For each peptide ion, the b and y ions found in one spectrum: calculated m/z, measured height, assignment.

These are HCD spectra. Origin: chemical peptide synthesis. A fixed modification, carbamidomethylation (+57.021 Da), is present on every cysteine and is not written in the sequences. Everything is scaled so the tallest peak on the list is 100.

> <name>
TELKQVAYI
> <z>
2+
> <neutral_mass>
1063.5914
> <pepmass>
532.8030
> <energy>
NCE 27
Ion m/z | Relative intensity | Annotation
:--- | :--- | :---
132.102 | 45.0 | y1
231.098 | 33.0 | b2
295.165 | 71.0 | y2
344.182 | 6.0 | b3
350.205 | 6.0 | b6++
366.202 | 3.0 | y3
385.724 | 15.0 | b7++
467.256 | 3.0 | b8++
472.277 | 4.0 | b4
593.329 | 1.0 | y5
600.335 | 9.0 | b5
699.404 | 25.0 | b6
721.424 | 10.0 | y6
770.441 | 100.0 | b7
834.508 | 23.0 | y7
933.504 | 38.0 | b8
$$$$

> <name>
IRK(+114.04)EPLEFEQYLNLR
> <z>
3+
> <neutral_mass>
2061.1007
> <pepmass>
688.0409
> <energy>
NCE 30
Ion m/z | Relative intensity | Annotation
:--- | :--- | :---
175.119 | 12.0 | y1
270.192 | 5.0 | b2
288.203 | 11.0 | y2
321.190 | 5.0 | b4++
339.700 | 3.0 | y5++
369.716 | 10.0 | b5++
402.246 | 34.0 | y3
403.730 | 3.0 | y6++
426.259 | 27.0 | b6++
490.780 | 40.0 | b7++
512.330 | 1.0 | b3
515.330 | 57.0 | y4
541.785 | 10.0 | y8++
564.314 | 32.0 | b8++
606.306 | 2.0 | y9++
628.835 | 27.0 | b9++
641.373 | 40.0 | b4
678.393 | 99.0 | y5
692.865 | 16.0 | b10++
711.375 | 8.0 | y11++
738.426 | 5.0 | b5
774.396 | 8.0 | b11++
806.452 | 100.0 | y6
830.938 | 2.0 | b12++
851.510 | 30.0 | b6
935.495 | 67.0 | y7
975.016 | 5.0 | y14++
980.552 | 70.0 | b7
1082.563 | 55.0 | y8
1127.621 | 15.0 | b8
1211.605 | 24.0 | y9
1256.663 | 13.0 | b9
1324.690 | 3.0 | y10
1384.722 | 3.0 | b10
$$$$

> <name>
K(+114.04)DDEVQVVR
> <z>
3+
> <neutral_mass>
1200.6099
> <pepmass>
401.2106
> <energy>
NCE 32
Ion m/z | Relative intensity | Annotation
:--- | :--- | :---
175.119 | 60.0 | y1
251.161 | 2.0 | y4++
274.187 | 41.0 | y2
301.624 | 2.0 | b4++
358.172 | 15.0 | b2
373.256 | 87.0 | y3
473.199 | 15.0 | b3
501.314 | 100.0 | y4
600.383 | 12.0 | y5
602.242 | 56.0 | b4
701.310 | 14.0 | b5
729.425 | 2.0 | y6
$$$$

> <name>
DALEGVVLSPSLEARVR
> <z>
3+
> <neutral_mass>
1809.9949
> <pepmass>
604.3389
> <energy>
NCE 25
Ion m/z | Relative intensity | Annotation
:--- | :--- | :---
187.071 | 15.0 | b2
300.155 | 21.0 | b3
429.198 | 8.0 | b4
464.272 | 4.0 | y8++
486.219 | 4.0 | b5
507.788 | 15.0 | y9++
564.330 | 25.0 | y10++
585.288 | 7.0 | b6
613.864 | 58.0 | y11++
663.399 | 15.0 | y12++
684.356 | 2.0 | b7
691.909 | 100.0 | y13++
756.431 | 66.0 | y14++
812.973 | 9.0 | y15++
$$$$

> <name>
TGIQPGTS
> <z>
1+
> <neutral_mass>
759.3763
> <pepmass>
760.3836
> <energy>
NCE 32
Ion m/z | Relative intensity | Annotation
:--- | :--- | :---
159.076 | 7.0 | b2
207.098 | 8.0 | y2
264.119 | 3.0 | y3
272.160 | 26.0 | b3
361.172 | 100.0 | y4
400.219 | 18.0 | b4
489.230 | 5.0 | y5
554.293 | 2.0 | b6
655.341 | 3.0 | b7
$$$$

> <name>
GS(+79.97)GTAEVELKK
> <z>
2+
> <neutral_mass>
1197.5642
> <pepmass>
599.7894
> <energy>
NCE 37
Ion m/z | Relative intensity | Annotation
:--- | :--- | :---
147.113 | 67.0 | y1
225.027 | 2.0 | b2
275.208 | 76.0 | y2
388.292 | 54.0 | y3
408.745 | 5.0 | y7++
459.269 | 4.0 | y8++
517.334 | 46.0 | y4
616.403 | 72.0 | y5
745.445 | 86.0 | y6
816.483 | 100.0 | y7
917.530 | 33.0 | y8
974.552 | 5.0 | y9
$$$$

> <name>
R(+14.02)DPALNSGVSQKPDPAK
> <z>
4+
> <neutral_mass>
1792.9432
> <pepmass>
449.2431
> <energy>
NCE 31
Ion m/z | Relative intensity | Annotation
:--- | :--- | :---
147.113 | 10.0 | y1
218.150 | 6.0 | y2
286.151 | 20.0 | b2
315.203 | 53.0 | y3
341.188 | 3.0 | b6++
383.204 | 24.0 | b3
430.230 | 1.0 | y4
435.738 | 13.0 | y8++
454.241 | 100.0 | b4
485.272 | 4.0 | y9++
513.783 | 9.0 | y10++
527.282 | 20.0 | y5
557.299 | 15.0 | y11++
567.325 | 25.0 | b5
614.320 | 12.0 | y12++
655.377 | 8.0 | y6
681.368 | 6.0 | b6
783.436 | 3.0 | y7
870.468 | 20.0 | y8
1026.558 | 3.0 | y10
$$$$

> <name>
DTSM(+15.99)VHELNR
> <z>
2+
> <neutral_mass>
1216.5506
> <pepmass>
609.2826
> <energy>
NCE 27
Ion m/z | Relative intensity | Annotation
:--- | :--- | :---
217.082 | 12.5 | b2
402.246 | 25.0 | y3
451.149 | 25.0 | b4
457.729 | 25.0 | y7++
501.245 | 75.0 | y8++
531.289 | 50.0 | y4
550.218 | 12.5 | b5
551.769 | 87.5 | y9++
668.347 | 100.0 | y5
687.277 | 12.5 | b6
767.416 | 37.5 | y6
$$$$

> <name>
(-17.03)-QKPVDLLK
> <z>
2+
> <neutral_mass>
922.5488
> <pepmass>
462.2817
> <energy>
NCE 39
Ion m/z | Relative intensity | Annotation
:--- | :--- | :---
147.113 | 71.0 | y1
240.134 | 100.0 | b2
260.197 | 43.0 | y2
337.187 | 10.0 | b3
342.718 | 27.0 | y6++
373.281 | 32.0 | y3
436.255 | 11.0 | b4
488.308 | 49.0 | y4
551.282 | 18.0 | b5
587.376 | 33.0 | y5
664.366 | 9.0 | b6
684.429 | 75.0 | y6
$$$$

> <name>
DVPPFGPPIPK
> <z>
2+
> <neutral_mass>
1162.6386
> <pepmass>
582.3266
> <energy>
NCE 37
Ion m/z | Relative intensity | Annotation
:--- | :--- | :---
147.113 | 22.0 | y1
215.103 | 2.0 | b2
244.166 | 100.0 | y2
357.250 | 2.0 | y3
426.753 | 8.0 | y8++
475.279 | 15.0 | y9++
551.355 | 5.0 | y5
608.377 | 5.0 | y6
755.445 | 6.0 | y7
807.404 | 56.0 | b8
852.498 | 12.0 | y8
920.488 | 35.0 | b9
949.551 | 6.0 | y9
$$$$

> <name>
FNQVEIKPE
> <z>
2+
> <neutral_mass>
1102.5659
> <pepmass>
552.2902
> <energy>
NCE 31
Ion m/z | Relative intensity | Annotation
:--- | :--- | :---
148.060 | 14.0 | y1
245.113 | 100.0 | y2
262.119 | 65.0 | b2
308.171 | 2.0 | y5++
373.208 | 73.0 | y3
390.177 | 49.0 | b3
421.735 | 9.0 | y7++
478.764 | 4.0 | b8++
486.292 | 27.0 | y4
489.246 | 11.0 | b4
615.335 | 67.0 | y5
618.288 | 7.0 | b5
714.403 | 57.0 | y6
731.372 | 3.0 | b6
842.462 | 24.0 | y7
956.505 | 7.0 | y8
$$$$

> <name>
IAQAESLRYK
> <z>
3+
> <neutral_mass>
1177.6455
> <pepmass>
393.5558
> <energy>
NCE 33
Ion m/z | Relative intensity | Annotation
:--- | :--- | :---
147.113 | 33.0 | y1
185.128 | 13.0 | b2
310.176 | 12.0 | y2
313.187 | 2.0 | b3
333.700 | 10.0 | y5++
384.224 | 2.0 | b4
398.222 | 4.0 | y6++
433.740 | 9.0 | y7++
466.277 | 21.0 | y3
497.769 | 4.0 | y8++
533.288 | 5.0 | y9++
579.361 | 19.0 | y4
666.393 | 76.0 | y5
795.436 | 59.0 | y6
866.473 | 100.0 | y7
$$$$

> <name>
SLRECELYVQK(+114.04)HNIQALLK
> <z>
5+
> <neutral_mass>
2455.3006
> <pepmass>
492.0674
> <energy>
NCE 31
Ion m/z | Relative intensity | Annotation
:--- | :--- | :---
147.113 | 74.0 | y1
179.116 | 7.0 | b3++
187.144 | 8.0 | y3++
201.123 | 31.0 | b2
260.197 | 59.0 | y2
286.692 | 12.0 | y5++
323.652 | 6.0 | b5++
343.234 | 6.0 | y6++
357.224 | 15.0 | b3
373.281 | 21.0 | y3
388.174 | 25.0 | b6++
444.318 | 62.0 | y4
444.716 | 12.0 | b7++
468.785 | 14.0 | y8++
469.281 | 14.0 | y11+++
486.267 | 37.0 | b4
523.635 | 23.0 | y12+++
561.330 | 16.0 | y13+++
572.377 | 56.0 | y5
589.854 | 42.0 | y9++
646.298 | 23.0 | b5
653.883 | 44.0 | y10++
685.461 | 10.0 | y6
703.417 | 100.0 | y11++
775.340 | 81.0 | b6
784.949 | 60.0 | y12++
799.504 | 19.0 | y7
841.491 | 8.0 | y13++
888.424 | 34.0 | b7
936.562 | 23.0 | y8
1051.488 | 12.0 | b8
1178.700 | 8.0 | y9
$$$$